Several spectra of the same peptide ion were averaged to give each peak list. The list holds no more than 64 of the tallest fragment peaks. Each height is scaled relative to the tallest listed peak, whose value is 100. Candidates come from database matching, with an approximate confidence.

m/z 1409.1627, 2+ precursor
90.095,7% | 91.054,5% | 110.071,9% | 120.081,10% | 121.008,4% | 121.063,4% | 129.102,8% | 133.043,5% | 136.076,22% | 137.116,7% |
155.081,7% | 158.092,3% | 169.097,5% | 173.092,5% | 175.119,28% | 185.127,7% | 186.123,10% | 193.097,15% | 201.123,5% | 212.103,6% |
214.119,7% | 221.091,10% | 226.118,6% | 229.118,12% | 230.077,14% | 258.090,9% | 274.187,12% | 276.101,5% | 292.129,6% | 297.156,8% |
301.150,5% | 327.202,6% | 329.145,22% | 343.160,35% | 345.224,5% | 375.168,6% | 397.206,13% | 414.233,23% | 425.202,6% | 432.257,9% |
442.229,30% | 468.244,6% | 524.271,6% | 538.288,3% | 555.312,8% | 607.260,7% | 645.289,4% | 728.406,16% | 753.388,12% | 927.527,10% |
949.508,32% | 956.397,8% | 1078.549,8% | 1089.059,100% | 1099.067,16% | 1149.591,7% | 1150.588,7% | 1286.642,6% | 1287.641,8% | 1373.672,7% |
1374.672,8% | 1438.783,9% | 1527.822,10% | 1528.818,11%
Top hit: IDNVLVC[+57.0215]PN[+0.9840]SN[+0.9840]CISHAEPVSSSFAVR (secure, 99%)
Modifications: carbamidomethylation on C7, deamidation on N9 and deamidation on N11
Share of listed intensity explained: 45%
Source protein: Aspartate carbamoyltransferase regulatory chain (pyrI, P0A7F3)
Residues: 103-128
Protein's organism: Escherichia coli
Order not shown by the fragments: I1-D2, V6-I13, P18-V19, S20-F23
What each peak is:
90.095,7% "unassigned" | 91.054,5% "unassigned" | 110.071,9% "imm. H" | 120.081,10% "imm. F" | 121.008,4% "unassigned" | 121.063,4% "unassigned" | 129.102,8% "unassigned" | 133.043,5% "imm. C(cam)" | 136.076,22% "unassigned" | 137.116,7% "unassigned" |
155.081,7% "unassigned" | 158.092,3% "y1-NH3" | 169.097,5% "unassigned" | 173.092,5% "unassigned" | 175.119,28% "y1" | 185.127,7% "unassigned" | 186.123,10% "unassigned" | 193.097,15% "unassigned" | 201.123,5% "a2" | 212.103,6% "unassigned" |
214.119,7% "unassigned" | 221.091,10% "unassigned" | 226.118,6% "unassigned" | 229.118,12% "b2" | 230.077,14% "unassigned" | 258.090,9% "unassigned" | 274.187,12% "y2" | 276.101,5% "unassigned" | 292.129,6% "unassigned" | 297.156,8% "unassigned" |
301.150,5% "unassigned" | 327.202,6% "internal NVL" | 329.145,22% "internal DNV" | 343.160,35% "b3" | 345.224,5% "y3" | 375.168,6% "unassigned" | 397.206,13% "internal AEPV" | 414.233,23% "a4" | 425.202,6% "b4-NH3" | 432.257,9% "unassigned" |
442.229,30% "b4" | 468.244,6% "unassigned" | 524.271,6% "unassigned" | 538.288,3% "b5-NH3" | 555.312,8% "b5" | 607.260,7% "unassigned" | 645.289,4% "unassigned" | 728.406,16% "unassigned" | 753.388,12% "y7" | 927.527,10% "unassigned" |
949.508,32% "y9" | 956.397,8% "unassigned" | 1078.549,8% "y10" | 1089.059,100% "unassigned" | 1099.067,16% "unassigned" | 1149.591,7% "y11" | 1150.588,7% "y11 iso1" | 1286.642,6% "y12" | 1287.641,8% "y12 iso1" | 1373.672,7% "y13" |
1374.672,8% "y13 iso1" | 1438.783,9% "unassigned" | 1527.822,10% "unassigned" | 1528.818,11% "unassigned"

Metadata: This sample is of Escherichia coli origin. Ion dissociation was performed by HCD.